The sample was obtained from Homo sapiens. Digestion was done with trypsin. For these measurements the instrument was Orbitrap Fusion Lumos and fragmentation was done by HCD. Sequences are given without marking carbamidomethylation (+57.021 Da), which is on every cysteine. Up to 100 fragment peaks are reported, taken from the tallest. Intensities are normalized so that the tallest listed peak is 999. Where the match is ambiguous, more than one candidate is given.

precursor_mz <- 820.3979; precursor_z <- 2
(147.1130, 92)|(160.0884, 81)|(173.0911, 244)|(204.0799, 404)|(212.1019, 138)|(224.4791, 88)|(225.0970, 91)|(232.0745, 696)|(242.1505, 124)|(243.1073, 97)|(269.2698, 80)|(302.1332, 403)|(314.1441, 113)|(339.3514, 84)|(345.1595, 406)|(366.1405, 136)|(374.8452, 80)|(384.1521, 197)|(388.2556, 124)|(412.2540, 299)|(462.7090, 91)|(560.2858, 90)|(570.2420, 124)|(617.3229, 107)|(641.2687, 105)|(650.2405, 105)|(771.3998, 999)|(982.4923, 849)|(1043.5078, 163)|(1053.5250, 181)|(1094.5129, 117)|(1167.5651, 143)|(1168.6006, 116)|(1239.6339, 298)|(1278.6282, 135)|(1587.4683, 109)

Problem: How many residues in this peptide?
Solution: Its length is 16 residues.

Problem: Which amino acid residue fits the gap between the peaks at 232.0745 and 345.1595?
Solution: That is a gap of 113.0850, so it matches leucine or isoleucine (L/I) (residue mass 113.0841).

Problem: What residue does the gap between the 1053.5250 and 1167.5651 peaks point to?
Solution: Measured gap 114.0401 versus residue mass 114.0429: a match to asparagine (N).

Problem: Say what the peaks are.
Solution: y1 +K 147.11 | y3 +LQ 388.26 | y6 +GGD 617.32 | y8 +PG 771.40 | y10 +PN 982.49 | y11 +A 1053.53 | y12 +N 1167.57 | b2 +CA 232.07 | b3 +I 345.16 | b5-NH3 570.24 | b6-NH3 641.27 | a2 204.08 | int. PN 212.10 | int. IQ 242.15 | int. QN 243.11 | int. QNA 314.14 | int. PGGGD 384.15

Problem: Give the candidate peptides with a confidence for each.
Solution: {"CAIQNAPNPGGGDLQK": "99%"}